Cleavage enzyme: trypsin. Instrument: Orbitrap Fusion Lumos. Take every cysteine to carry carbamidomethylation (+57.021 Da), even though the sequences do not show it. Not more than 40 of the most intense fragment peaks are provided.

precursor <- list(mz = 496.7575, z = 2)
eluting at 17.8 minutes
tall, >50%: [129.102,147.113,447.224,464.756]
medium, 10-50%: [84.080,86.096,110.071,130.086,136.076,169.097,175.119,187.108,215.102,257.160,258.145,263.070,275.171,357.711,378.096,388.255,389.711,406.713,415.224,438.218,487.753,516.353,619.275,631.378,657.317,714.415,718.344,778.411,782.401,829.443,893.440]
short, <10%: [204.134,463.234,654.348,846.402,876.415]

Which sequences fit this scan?
1) VDM(+15.99)DKLQK, 99%

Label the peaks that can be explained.
immonium K-17 84.080 | immonium L/I 86.096 | y1-18 129.102 | y1-17 130.086 | y1 147.113 | a2 187.108 | b2 215.102 | y2-18 257.160 | y2-17 258.145 | DM(+15.99) internal 263.070 | y2 275.171 | y6-64^2+ 357.711 | DM(+15.99)D internal 378.096 | y3 388.255 | y6^2+ 389.711 | y7-64^2+ 415.224 | y7-18^2+ 438.218 | y7^2+ 447.224 | prec-64^2+ 464.756 | prec-18^2+ 487.753 | y4 516.353 | y5 631.378 | b6-64 654.348 | y6-64 714.415 | b6 718.344 | y6 778.411 | b7-64 782.401 | y7-64 829.443 | b7 846.402 | y7-17 876.415 | y7 893.440